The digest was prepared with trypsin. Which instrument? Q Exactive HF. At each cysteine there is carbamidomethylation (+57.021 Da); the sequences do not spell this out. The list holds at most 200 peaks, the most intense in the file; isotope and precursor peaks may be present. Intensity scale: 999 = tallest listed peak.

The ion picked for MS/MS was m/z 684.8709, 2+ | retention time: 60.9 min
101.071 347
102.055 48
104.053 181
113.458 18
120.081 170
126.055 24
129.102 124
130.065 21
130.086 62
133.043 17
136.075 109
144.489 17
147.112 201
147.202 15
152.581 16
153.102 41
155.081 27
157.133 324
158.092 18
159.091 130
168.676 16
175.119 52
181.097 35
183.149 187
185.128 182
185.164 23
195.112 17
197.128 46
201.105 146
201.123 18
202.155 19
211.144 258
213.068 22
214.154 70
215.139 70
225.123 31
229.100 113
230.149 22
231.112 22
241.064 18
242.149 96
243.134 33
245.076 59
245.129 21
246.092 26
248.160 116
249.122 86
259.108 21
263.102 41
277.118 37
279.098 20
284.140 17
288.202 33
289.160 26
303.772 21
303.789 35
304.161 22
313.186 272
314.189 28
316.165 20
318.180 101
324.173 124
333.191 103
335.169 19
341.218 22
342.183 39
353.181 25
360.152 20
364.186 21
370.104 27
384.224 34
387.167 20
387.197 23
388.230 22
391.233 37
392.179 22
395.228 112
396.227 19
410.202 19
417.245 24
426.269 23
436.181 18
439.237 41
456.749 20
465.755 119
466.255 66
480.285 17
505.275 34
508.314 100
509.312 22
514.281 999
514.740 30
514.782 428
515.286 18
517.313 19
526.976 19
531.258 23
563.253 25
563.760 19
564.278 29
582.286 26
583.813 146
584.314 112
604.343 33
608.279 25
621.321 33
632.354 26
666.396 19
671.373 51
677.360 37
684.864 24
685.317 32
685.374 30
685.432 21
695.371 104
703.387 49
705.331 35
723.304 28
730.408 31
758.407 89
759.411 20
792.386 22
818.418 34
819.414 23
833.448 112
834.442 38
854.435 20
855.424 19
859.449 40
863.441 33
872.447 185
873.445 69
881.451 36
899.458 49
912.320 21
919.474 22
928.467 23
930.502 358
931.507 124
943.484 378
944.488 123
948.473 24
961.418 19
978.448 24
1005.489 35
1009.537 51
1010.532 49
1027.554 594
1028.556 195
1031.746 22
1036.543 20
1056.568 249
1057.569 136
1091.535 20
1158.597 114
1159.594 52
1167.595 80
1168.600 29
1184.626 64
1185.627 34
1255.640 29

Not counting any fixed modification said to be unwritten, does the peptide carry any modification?
The answer is no.

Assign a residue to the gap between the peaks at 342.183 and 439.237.
Subtraction gives 97.054, which matches the residue mass of proline (P) (97.053).

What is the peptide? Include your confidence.
LPMPPGTAGTLWK
How sure: 0.99

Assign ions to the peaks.
514.281 (y10^2); 1027.554 (y10); 514.782 (y10^2+i); 930.502 (y9); 211.144 (b2); 147.112 (y1); 1028.556 (y10+i); 183.149 (a2); 104.053 (M immonium); 201.105 (internal PM-CO); 159.091 (W immonium); 324.173 (b3-H2O); 931.507 (y9+i); 129.102 (y1-H2O); 465.755 (y9^2); 1158.597 (y11); 229.100 (internal PM); 833.448 (y8); 333.191 (y2); 215.139 (internal TL); 466.255 (y9^2+i); 130.086 (y1-NH3); 1159.594 (y11+i); 1009.537 (y10-H2O); 1010.532 (y10-H2O+i); 197.128 (internal TL-H2O); 439.237 (b4); 342.183 (b3); 505.275 (y10-H2O^2); 604.343 (y5); 1255.640 (y12); 155.081 (internal PG); 353.181 (internal PPGT); 684.864 (parent^2); 456.749 (y9-H2O^2); 1036.543 (b11); 316.165 (y2-NH3); 515.286 (y10^2+2i); 195.112 (internal PP)

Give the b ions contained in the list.
b2, b3, b4 and b11.